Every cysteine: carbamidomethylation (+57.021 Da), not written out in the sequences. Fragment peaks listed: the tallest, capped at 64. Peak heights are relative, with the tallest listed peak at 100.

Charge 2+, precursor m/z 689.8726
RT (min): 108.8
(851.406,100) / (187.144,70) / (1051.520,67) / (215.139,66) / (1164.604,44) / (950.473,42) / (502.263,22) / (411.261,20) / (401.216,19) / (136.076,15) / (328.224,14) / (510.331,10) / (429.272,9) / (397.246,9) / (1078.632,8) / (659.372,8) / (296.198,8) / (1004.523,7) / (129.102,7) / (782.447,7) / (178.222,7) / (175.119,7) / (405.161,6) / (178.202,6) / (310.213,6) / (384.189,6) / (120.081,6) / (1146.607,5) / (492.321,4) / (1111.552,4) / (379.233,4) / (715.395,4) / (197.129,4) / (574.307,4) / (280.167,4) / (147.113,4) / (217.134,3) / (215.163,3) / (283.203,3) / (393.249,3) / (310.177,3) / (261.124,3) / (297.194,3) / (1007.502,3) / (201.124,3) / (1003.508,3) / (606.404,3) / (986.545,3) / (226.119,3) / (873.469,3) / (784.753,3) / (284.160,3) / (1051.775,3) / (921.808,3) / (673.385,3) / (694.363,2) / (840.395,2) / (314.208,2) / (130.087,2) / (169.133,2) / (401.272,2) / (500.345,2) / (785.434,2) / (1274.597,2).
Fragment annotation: 175.119 is y1 +R | 401.216 is y3 +PE | 502.263 is y4 +T | 851.406 is y6 +YW | 950.473 is y7 +V | 1051.520 is y8 +T | 1164.604 is y9 +L | 215.139 is b2 +TL | 328.224 is b3 +L | 429.272 is b4 +T | 384.189 is y3-NH3 | 1146.607 is y9-H2O | 197.129 is b2-H2O | 310.213 is b3-H2O | 411.261 is b4-H2O | 510.331 is b5-H2O | 187.144 is a2 | 201.124 is TV internal | 296.198 is LTV-H2O internal | 314.208 is LTV internal | 136.076 is Imm-Y
Best hit: TLLTVYWTPER
ID confidence: 0.99
Alternatives: none
PTMs: none | Chemical formula: C65H99N15O18 | Calculated monoisotopic mass: 1377.7293 Da | Error: +1.0 ppm | Explained intensity: 76% | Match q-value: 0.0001 | Precursor neutral mass: 1377.731 Da

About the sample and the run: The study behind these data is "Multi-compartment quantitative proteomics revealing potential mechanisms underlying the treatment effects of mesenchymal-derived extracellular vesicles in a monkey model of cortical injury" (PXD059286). Organism: Macaca mulatta. Sample details: material: depleted plasma; health: cortical injury of primary motor cortex; time: 14 days after injury (before second infusion). The peptides come from proteins digested with trypsin. Fragmentation was carried out by HCD, with Orbitrap Fusion Lumos as the instrument.